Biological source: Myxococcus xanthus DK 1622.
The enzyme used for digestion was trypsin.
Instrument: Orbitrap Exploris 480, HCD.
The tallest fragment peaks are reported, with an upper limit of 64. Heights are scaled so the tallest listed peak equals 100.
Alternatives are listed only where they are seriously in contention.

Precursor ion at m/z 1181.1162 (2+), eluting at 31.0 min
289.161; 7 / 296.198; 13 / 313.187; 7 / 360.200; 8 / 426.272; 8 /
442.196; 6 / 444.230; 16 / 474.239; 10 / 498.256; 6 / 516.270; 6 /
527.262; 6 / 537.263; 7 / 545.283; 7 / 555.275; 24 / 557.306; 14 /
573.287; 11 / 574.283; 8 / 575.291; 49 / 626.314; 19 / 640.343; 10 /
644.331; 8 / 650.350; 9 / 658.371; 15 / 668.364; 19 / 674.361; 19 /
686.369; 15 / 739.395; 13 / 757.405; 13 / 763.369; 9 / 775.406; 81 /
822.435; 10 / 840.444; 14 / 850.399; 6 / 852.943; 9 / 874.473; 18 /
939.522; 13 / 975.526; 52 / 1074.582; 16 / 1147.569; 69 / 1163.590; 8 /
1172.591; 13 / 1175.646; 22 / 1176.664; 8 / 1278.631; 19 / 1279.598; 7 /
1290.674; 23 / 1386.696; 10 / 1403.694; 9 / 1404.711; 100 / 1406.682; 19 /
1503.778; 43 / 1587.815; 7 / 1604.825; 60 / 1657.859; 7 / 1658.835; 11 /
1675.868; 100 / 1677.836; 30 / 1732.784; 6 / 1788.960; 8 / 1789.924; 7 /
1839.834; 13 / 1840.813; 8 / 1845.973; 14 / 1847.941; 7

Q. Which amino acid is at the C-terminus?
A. R, that is, arginine.

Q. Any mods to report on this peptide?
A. No, none.

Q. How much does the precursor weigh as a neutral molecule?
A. Mass (neutral) 2360.218 Da, computed as (m/z − 1.00728) × 2.

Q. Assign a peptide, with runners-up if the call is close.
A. LTVSDGIATVNDTVTVTVTNANR 0.99

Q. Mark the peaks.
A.
mz,ion
289.161,y2
360.200,y3
474.239,y4
575.291,y5
674.361,y6
775.406,y7
874.473,y8
975.526,y9
1074.582,y10
1175.646,y11
1290.674,y12
1404.711,y13
1503.778,y14
1604.825,y15
1675.868,y16
1788.960,y17
1845.973,y18
516.270,b5
573.287,b6
686.369,b7
757.405,b8
1386.696,b14
1587.815,y15-NH3
1657.859,y16-H2O
1658.835,y16-NH3
296.198,b3-H2O
498.256,b5-H2O
555.275,b6-H2O
668.364,b7-H2O
739.395,b8-H2O
840.444,b9-H2O
939.522,b10-H2O
1172.591,precursor-NH3²⁺

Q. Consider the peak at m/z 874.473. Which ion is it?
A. At m/z 874.473 the ion is y8, which denotes the last 8 residues (VTVTNANR), charge 1+.